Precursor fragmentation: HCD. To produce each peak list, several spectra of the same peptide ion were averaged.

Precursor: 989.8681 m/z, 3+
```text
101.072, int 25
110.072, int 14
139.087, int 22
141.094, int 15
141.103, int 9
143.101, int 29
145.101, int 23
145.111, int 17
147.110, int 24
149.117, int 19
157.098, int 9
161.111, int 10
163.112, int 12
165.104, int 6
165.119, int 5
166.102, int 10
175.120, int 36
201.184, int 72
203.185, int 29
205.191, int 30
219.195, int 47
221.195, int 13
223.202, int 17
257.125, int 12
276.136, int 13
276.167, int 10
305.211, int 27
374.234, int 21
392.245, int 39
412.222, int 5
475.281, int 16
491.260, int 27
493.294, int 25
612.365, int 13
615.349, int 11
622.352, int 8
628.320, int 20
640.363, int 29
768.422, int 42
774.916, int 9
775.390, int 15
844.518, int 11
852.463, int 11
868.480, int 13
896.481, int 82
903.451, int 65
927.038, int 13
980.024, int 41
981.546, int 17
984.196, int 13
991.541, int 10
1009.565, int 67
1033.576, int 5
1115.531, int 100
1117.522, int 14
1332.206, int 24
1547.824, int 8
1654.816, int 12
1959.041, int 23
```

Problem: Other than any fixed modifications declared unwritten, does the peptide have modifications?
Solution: Yes, the peptide is modified: an iTRAQ 8-plex tag on the N-terminus and an iTRAQ 8-plex tag on K12.

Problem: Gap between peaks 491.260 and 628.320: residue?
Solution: Here the gap is 137.060, a match for histidine (H) with its residue mass of 137.059.

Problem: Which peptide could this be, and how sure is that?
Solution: [+304.2054]-STFQQLPGTGVK[+304.2054]PDQFHSQTR 99%

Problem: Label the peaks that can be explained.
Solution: y9+ (1115.531), b5+ (896.481), b6+ (1009.565), y7+ (903.451), b4+ (768.422), y15++ (980.024), b1+ (392.245), y1+ (175.120), b3+ (640.363), y4+ (491.260), cleaved tag (305.211), immonium Q (101.072), b2+ (493.294), y15+ (1959.041), y5+ (628.320), b2-H2O+ (475.281), y6+ (775.390), immonium H (110.072), a5+ (868.480), FQ internal (276.136), p-NH3+++ (984.196), a3+ (612.365), b12++ (927.038), QQ internal (257.125), PGTGVK[+304.2054] internal (844.518), y12++ (852.463), y2+ (276.167), GV internal (157.098), b3-H2O+ (622.352), y10+ (1547.824), PGTGV internal (412.222)

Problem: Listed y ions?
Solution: y1, y2, y4, y5, y6, y7, y9, y10, y12 and y15.